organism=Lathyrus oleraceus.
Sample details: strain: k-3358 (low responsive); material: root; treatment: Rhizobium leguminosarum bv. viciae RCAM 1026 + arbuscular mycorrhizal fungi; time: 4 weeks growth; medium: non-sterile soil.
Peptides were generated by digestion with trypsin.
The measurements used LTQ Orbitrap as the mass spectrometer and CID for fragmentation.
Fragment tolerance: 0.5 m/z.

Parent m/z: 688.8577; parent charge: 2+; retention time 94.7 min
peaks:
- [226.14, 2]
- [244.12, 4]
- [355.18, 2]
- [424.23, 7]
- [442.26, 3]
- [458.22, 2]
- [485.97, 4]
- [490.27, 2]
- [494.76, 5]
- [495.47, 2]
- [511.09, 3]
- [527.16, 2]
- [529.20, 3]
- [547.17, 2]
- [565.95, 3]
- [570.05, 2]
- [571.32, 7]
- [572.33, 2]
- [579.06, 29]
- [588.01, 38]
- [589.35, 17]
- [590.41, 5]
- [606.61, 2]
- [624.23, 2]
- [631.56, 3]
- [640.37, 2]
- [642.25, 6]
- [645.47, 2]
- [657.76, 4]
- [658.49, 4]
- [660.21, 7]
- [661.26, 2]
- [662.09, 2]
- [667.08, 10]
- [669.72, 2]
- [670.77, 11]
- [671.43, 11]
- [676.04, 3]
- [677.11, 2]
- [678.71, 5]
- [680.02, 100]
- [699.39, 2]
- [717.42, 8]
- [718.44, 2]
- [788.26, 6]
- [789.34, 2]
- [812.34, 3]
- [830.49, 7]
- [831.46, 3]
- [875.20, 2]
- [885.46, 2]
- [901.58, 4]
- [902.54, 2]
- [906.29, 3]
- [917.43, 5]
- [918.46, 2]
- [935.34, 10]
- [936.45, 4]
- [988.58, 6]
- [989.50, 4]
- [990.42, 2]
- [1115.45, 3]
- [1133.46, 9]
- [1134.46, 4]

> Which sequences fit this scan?
SDGESALKFPTPK
Match confidence: 0.99

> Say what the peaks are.
y2 = 244.12, y4 = 442.26, y5 = 589.35, y6 = 717.42, y7 = 830.49, y8 = 901.58, y9 = 988.58, y9++ = 494.76, y11++ = 588.01, y12++ = 645.47, b6 = 547.17, b7 = 660.21, b8 = 788.26, b9 = 935.34, b11 = 1133.46, y2-H2O = 226.14, y4-H2O = 424.23, y5-H2O = 571.32, y6-H2O = 699.39, y11-H2O++ = 579.06, b5-H2O = 458.22, b6-H2O = 529.20, b7-H2O = 642.25, b9-H2O = 917.43, b11-H2O = 1115.45, parent-H2O++ = 680.02, y5 isotope = 590.41, b7 isotope = 661.26, y6 isotope = 718.44, b8 isotope = 789.34, y7 isotope = 831.46, y8 isotope = 902.54, b9 isotope = 936.45, y9 isotope = 989.50, b11 isotope = 1134.46